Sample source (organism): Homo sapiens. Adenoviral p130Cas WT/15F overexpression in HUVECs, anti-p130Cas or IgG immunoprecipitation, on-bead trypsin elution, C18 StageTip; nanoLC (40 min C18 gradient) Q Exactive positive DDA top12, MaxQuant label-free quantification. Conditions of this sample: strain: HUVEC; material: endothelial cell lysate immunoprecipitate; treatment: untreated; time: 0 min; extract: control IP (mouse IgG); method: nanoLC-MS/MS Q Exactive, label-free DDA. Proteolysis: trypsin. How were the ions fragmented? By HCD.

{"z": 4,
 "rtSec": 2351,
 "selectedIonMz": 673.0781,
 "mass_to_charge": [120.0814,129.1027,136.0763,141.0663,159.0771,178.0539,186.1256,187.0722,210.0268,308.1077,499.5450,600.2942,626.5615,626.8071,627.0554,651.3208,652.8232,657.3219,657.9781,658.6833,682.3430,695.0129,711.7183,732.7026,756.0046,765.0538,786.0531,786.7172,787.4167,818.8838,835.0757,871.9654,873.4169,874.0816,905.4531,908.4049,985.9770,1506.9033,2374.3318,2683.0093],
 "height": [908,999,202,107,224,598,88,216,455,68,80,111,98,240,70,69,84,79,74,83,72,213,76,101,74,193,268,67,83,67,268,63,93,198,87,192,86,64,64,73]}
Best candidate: ADFC(+57.02)IIHYAGKVDYKADEWLM(+15.99)K
Probability correct: 90%
PTMs: carbamidomethylation on C4 and oxidation on M21
Molecular formula: C123H181N29O35S2
Calculated monoisotopic mass: 2688.2716 Da
Error: +4.3 ppm
Intensity explained: 62%
Backbone bonds with an ion: 8 of 21
Precursor neutral mass: 2688.283 Da
Peak identities:
120.08: imm F
129.10: y1-H2O
136.08: imm Y
159.08: a2
186.13: int(GK)
187.07: b2
308.11: int(FC(+57.02))
600.29: y9 2+
626.56: y20 4+
626.81: y20 4+ 13C
627.06: y20 4+ 13C2
657.32: y16 3+
695.01: y17 3+
732.70: y18 3+
786.05: y19 3+
818.88: b14-NH3 2+
835.08: y20 3+
873.42: y21 3+
908.40: y7